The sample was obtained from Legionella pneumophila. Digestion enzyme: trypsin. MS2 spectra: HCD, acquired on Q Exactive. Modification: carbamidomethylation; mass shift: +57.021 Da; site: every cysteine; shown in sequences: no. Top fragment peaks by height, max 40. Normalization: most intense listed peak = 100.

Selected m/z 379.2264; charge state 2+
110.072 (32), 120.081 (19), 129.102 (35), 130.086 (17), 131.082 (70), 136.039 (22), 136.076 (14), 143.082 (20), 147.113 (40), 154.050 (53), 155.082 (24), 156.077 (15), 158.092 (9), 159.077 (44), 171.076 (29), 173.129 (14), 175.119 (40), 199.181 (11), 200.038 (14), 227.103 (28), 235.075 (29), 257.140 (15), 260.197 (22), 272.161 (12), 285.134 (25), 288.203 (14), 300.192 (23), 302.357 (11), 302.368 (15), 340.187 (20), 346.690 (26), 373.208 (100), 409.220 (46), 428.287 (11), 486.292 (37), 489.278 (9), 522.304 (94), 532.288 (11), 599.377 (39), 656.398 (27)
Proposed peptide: TGILPEK
Match confidence: 98%
Mods: none
Precursor mass error: +0.1 ppm
Explained intensity: 41%
Bond coverage: 5 of 6
Specificity: one end was not made by the enzyme
Ion assignments:
- y1-H2O, 129.10
- y1-NH3, 130.09
- a2, 131.08
- y1, 147.11
- b2, 159.08
- b3, 272.16
- y5++, 300.19
- int(LPE), 340.19
- y3, 373.21
- y4, 486.29
- y5, 599.38
- y6, 656.40